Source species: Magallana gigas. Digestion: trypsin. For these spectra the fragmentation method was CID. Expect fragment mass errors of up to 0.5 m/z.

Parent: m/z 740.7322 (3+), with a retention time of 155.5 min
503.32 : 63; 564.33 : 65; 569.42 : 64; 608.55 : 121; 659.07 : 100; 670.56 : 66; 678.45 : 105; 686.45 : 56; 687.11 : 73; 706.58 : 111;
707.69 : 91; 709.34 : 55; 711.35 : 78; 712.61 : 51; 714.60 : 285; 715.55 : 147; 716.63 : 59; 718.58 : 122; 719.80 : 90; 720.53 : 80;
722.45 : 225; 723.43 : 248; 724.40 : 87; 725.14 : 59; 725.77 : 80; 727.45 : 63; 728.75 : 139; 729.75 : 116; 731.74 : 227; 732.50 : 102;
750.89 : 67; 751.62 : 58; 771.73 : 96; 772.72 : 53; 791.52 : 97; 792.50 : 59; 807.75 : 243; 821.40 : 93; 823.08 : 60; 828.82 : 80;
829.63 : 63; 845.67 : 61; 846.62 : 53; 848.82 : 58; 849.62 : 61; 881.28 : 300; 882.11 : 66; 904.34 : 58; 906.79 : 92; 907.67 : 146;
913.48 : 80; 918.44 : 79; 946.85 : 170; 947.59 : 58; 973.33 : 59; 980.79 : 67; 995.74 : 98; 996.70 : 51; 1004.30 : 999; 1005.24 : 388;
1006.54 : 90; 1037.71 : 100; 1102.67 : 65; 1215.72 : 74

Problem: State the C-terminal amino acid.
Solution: K, lysine.

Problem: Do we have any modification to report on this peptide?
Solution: Negative.

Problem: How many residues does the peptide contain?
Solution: 19 amino acid residues.

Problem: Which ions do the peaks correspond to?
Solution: {"y5": 564.33, "y11^2+ or b10^2+": 608.55, "b11^2+": 659.07, "y6": 678.45, "y12^2+": 686.45, "y13^2+": 750.89, "b13^2+": 771.73, "y7": 791.52, "y7 M+1": 792.50, "y14^2+": 807.75, "a7": 821.40, "y15^2+": 881.28, "y8": 904.34, "b16^2+": 906.79, "y16^2+": 946.85, "y17^2+": 1004.30, "b18^2+": 1037.71, "b9": 1102.67}

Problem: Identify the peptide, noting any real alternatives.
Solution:
#1 NVDMFLERPITIINGVFNK (99%)

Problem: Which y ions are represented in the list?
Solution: y5, y6, y7, y8, y12, y13, y14, y15, y16 and y17.

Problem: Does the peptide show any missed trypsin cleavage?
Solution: No missed sites.

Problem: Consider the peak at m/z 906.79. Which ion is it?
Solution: The ion b16^2+ gives the peak at m/z 906.79; it corresponds to the first 16 residues (NVDMFLERPITIINGV), charge 2+.